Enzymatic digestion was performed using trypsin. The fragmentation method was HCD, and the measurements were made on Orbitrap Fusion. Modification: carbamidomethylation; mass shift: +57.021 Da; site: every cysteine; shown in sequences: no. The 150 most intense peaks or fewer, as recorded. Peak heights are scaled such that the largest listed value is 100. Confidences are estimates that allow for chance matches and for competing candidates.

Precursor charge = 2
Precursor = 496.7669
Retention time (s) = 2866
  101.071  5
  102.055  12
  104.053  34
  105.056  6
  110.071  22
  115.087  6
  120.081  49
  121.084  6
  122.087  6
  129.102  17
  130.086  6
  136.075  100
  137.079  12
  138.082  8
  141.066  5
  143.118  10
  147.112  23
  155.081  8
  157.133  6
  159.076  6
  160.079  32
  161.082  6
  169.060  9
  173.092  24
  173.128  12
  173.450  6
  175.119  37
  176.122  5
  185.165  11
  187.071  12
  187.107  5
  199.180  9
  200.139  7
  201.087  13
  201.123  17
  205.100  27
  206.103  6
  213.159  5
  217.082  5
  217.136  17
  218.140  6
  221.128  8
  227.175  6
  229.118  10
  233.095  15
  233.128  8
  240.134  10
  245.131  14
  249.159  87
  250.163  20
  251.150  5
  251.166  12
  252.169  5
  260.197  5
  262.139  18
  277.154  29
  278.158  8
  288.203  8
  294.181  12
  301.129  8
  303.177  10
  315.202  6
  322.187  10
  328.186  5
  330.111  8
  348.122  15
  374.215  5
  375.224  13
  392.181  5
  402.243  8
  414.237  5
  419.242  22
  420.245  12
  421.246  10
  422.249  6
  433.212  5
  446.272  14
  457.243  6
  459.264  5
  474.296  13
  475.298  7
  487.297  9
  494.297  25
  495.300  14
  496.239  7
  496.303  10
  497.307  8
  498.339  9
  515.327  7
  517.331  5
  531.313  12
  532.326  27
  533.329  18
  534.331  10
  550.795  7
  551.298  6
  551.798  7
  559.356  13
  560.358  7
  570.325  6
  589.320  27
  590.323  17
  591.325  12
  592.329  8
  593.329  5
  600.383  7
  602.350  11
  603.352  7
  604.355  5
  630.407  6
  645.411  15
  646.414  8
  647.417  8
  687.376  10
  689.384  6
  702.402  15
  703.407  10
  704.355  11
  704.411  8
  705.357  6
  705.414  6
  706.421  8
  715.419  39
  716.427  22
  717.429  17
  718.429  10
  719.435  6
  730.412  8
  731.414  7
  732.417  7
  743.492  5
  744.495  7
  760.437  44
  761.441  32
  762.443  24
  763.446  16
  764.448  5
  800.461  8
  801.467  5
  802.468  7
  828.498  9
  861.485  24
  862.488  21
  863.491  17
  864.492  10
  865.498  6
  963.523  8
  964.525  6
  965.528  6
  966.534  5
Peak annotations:
y1 +R 175.119
y2 +I 288.203
y3 +M 419.242
y4 +I 532.326
y5 +I 645.411
y6 +D 760.437
y7 +T 861.485
b2 +MT 233.095
b3 +D 348.122
b3-18 330.111
a2 205.100
M immonium 104.053
M immonium 13C 105.056
y1 13C 176.122
a2 13C 206.103
y3 13C 420.245
y4 13C 533.329
y4 13C2 534.331
y5 13C 646.414
y6 13C 761.441
y6 13C2 762.443
y6 13C3 763.446
y7 13C 862.488
y7 13C2 863.491
y7 13C3 864.492
Candidate sequences: {"MTDIIMIR": 0.99}
Chemical formula: C42H77N11O12S2; Calculated mass: 991.5195 Da; Precursor error: -0.2 ppm; Backbone bonds with an ion: 7 of 7; Neutral mass: 991.519 Da
Probable second peptide in the scan: AEAIHYIGDLVQR, 3+, precursor 495.60. Ions: b2 201.087, y2 303.177, y3 402.243, y4 515.327, y6 687.376, y7 800.461, y8 963.523